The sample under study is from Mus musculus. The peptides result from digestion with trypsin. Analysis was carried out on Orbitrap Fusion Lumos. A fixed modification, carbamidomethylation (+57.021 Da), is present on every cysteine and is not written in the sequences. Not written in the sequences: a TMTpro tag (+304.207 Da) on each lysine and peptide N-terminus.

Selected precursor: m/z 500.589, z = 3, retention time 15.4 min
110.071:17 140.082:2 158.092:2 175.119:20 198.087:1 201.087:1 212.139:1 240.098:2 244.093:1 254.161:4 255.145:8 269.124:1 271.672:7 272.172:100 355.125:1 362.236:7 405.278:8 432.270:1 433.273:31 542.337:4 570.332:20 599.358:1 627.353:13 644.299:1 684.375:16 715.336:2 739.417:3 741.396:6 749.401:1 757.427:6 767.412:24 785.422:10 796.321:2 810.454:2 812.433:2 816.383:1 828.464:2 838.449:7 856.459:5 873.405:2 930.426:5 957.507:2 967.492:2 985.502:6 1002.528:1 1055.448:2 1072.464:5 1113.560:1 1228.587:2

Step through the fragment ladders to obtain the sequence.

Since the precursor at m/z 500.589 has charge 3+, its neutral mass is 1498.745 Da.

y ladder from the C-terminus, baseline water + proton = 19.018:
y1 175.119: +156.101 = R
y2 272.172: +97.053 = P
y 644.299: +372.127 = a gap (residues unknown)
y 715.336: +71.037 = A
y 816.383: +101.047 = T
y 873.405: +57.022 = G
y 930.426: +57.021 = G
What remains between the final y ion and the whole peptide (MH+)? 569.33 = a gap that could be H + Q, after taking off the terminal +304.21

b ions, from the N-terminus, starting at a proton (1.007):
b1 362.236: +361.229 = G with the terminal +304.21
b2 433.273: +71.037 = A
b3 570.332: +137.059 = H
b4 627.353: +57.021 = G
b5 684.375: +57.022 = G
b6 785.422: +101.047 = T
b7 856.459: +71.037 = A
b8 985.502: +129.043 = E
b9 1113.560: +128.058 = Q
b10 1228.587: +115.027 = D
Subtract the last b ion from the whole peptide (MH+, less water): 253.15 = a gap that could be P + R

Match = GAHGGTAEQDPR, mass (calc.) = 1498.745 Da.

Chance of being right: 0.99
Labelled peaks: 110.07 [immonium H], 158.09 [y1-NH3], 175.12 [y1], 201.09 [AE internal], 244.09 [QD internal], 254.16 [y2-H2O], 255.15 [y2-NH3], 272.17 [y2], 362.24 [b1], 405.28 [a2], 433.27 [b2], 542.34 [a3], 570.33 [b3], 599.36 [a4], 627.35 [b4], 644.30 [y5], 684.38 [b5], 715.34 [y6], 757.43 [a6], 767.41 [b6-H2O], 785.42 [b6], 816.38 [y7], 828.46 [a7], 838.45 [b7-H2O], 856.46 [b7], 873.41 [y8], 930.43 [y9], 957.51 [a8], 967.49 [b8-H2O], 985.50 [b8], 1113.56 [b9], 1228.59 [b10]